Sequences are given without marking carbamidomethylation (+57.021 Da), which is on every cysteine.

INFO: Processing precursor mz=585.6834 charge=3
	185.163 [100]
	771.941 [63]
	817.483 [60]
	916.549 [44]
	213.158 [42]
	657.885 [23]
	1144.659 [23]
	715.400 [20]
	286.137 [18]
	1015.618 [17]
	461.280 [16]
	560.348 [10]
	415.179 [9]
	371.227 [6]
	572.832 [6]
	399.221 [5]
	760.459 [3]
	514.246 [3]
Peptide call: LVLDGIEVVGSLVGTRK [near certain, 99%]
Chemical formula: C78H139N21O24
Order taken from the database: L1-V2, G5-I6, S11-L12, G14-K17
Fragment ions:
185.16: a2
213.16: b2
286.14: internal LDG
371.23: internal LVGT
399.22: internal LDGI
415.18: internal DGIE
461.28: y4
560.35: y5
572.83: y11++
657.89: y13++
715.40: y14++
760.46: y7
771.94: y15++
817.48: y8
916.55: y9
1015.62: y10
1144.66: y11

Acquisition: The protein sample was treated with trypsin for digestion. The mass spectrometer was Q Exactive.